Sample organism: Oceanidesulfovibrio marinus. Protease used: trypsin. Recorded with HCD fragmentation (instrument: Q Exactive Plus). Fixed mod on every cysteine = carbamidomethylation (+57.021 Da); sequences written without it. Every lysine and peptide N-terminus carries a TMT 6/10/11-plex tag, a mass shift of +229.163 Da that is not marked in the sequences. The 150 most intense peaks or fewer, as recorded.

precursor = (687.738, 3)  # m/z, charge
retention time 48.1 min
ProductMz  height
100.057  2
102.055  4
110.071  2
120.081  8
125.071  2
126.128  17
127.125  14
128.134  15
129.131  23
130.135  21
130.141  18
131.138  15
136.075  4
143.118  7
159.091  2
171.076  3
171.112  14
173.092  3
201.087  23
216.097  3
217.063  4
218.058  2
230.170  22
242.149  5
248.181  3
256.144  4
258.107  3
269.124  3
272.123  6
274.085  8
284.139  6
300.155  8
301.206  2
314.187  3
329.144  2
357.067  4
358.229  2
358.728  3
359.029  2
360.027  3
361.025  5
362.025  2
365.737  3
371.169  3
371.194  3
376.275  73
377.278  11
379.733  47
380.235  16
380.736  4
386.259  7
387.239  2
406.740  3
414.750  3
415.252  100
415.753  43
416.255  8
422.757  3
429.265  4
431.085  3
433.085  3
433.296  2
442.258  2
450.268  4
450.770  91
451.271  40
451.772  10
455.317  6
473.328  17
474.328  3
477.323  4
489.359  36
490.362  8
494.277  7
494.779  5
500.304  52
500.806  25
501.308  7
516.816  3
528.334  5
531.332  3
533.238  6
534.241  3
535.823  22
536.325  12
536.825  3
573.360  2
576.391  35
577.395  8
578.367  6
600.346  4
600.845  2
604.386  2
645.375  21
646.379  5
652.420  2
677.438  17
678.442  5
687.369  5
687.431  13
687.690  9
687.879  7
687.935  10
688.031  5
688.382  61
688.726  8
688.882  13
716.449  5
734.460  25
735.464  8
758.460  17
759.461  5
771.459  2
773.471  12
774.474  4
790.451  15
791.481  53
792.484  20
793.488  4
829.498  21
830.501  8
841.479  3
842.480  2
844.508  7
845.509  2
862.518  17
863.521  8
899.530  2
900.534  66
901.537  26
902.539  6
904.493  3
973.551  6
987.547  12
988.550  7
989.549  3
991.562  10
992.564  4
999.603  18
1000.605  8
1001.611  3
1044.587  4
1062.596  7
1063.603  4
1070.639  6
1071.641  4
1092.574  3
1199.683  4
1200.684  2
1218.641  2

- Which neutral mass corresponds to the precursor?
  2060.192 Da, i.e. (m/z − 1.00728) × 3.

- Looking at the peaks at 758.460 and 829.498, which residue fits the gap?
  The spacing comes out at 71.038. That corresponds to alanine (A), residue mass 71.037.

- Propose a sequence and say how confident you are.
  * SLTNLAAVAEAGGTSLK 99%

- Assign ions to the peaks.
  376.28: y1
489.36: y2
576.39: y3
677.44: y4
734.46: y5
791.48: y6
862.52: y7
991.56: y8
1062.60: y9
531.33: b3
645.38: b4
758.46: b5
829.50: b6
900.53: b7
999.60: b8
1070.64: b9
1199.68: b10
716.45: y5-H2O
358.73: y5-H2O 2+
773.47: y6-H2O
387.24: y6-H2O 2+
844.51: y7-H2O
422.76: y7-H2O 2+
973.55: y8-H2O
1044.59: y9-H2O
143.12: int(AV-CO)
171.11: int(AV)
173.09: int(AE-CO)
201.09: int(AE)
216.10: int(TN)
242.15: int(AAV)
258.11: int(EAG)
272.12: int(AEA)
300.16: int(VAE)
329.14: int(AEAG)
371.19: int(AVAE)
102.06: Imm-E
230.17: cleaved tag
126.13: reporter ion
127.13: reporter ion
128.13: reporter ion
129.13: reporter ion
130.14: reporter ion
130.14: reporter ion
131.14: reporter ion
377.28: y1 isotope
490.36: y2 isotope
577.40: y3 isotope
646.38: b4 isotope
678.44: y4 isotope
735.46: y5 isotope
759.46: b5 isotope
774.47: y6-H2O isotope
792.48: y6 isotope
793.49: y6 2nd isotope
830.50: b6 isotope
845.51: y7-H2O isotope
863.52: y7 isotope
901.54: b7 isotope
902.54: b7 2nd isotope
992.56: y8 isotope
1000.61: b8 isotope
1001.61: b8 2nd isotope
1063.60: y9 isotope
1071.64: b9 isotope
1200.68: b10 isotope

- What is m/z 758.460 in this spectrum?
  Peak at m/z 758.460, assigned b5: the first 5 residues (SLTNL), charge 1+.

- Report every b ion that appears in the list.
  b3, b4, b5, b6, b7, b8, b9 and b10.